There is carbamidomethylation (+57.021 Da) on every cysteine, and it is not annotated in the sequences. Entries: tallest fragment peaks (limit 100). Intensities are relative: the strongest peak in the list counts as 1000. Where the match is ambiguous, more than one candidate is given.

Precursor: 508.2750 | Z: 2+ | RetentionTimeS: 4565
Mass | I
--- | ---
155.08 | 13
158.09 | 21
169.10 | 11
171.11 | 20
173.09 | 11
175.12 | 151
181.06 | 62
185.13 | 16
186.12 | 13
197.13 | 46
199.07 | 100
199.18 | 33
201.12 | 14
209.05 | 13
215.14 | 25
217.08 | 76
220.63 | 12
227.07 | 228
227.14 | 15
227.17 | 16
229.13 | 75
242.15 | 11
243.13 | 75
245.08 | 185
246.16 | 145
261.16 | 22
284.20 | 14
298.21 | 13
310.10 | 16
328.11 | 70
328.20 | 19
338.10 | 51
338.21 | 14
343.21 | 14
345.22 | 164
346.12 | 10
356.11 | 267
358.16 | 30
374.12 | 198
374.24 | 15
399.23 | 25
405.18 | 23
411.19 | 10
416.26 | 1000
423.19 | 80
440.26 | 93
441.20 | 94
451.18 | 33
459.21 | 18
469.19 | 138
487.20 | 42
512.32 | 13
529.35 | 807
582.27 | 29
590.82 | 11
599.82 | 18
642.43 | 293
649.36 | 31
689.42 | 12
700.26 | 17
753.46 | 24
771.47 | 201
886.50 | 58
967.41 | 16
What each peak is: y1+ 175.12; y2+ 246.16; y3+ 345.22; y4+ 416.26; y5+ 529.35; y6+ 642.43; y7+ 771.47; y8+ 886.50; b2+ 245.08; b3+ 374.12; b4+ 487.20; y1-NH3+ 158.09; y2-NH3+ 229.13; y3-NH3+ 328.20; y4-NH3+ 399.23; y5-NH3+ 512.32; y7-H2O+ 753.46; b2-H2O+ 227.07; b3-H2O+ 356.11; b4-H2O+ 469.19; b5-H2O+ 582.27; a2+ 217.08; a3+ 346.12; a4+ 459.21; internal-AV 171.11; internal-IA 185.13; internal-LI-CO 199.18; internal-EL-CO 215.14; internal-LI 227.17; internal-AVA 242.15; internal-EL 243.13; internal-IAV 284.20; internal-LIA 298.21; internal-DEL 358.16
Shortlist: {"EDELIAVAR": "99%"}
Molecular formula: C43H74N12O16
Matched intensity: 82%
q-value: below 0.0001
Protein: Uncharacterized protein aq_1476 (aq_1476, O67453)
Position in protein: 57-65
Protein's organism: Aquifex aeolicus
Observed mass: 1014.535 Da

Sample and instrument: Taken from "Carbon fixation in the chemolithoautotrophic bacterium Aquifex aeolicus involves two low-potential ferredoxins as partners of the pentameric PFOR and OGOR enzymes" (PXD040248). Biological source: Aquifex aeolicus. Experimental condition: strain: VF5; material: cells; medium: SME mineral medium with thiosulfate under H2/CO2; time: late exponential phase; extract: total protein extract (5% SDS), S-Trap digestion. The proteins underwent trypsin digestion. Spectra from Q Exactive, fragmentation method HCD.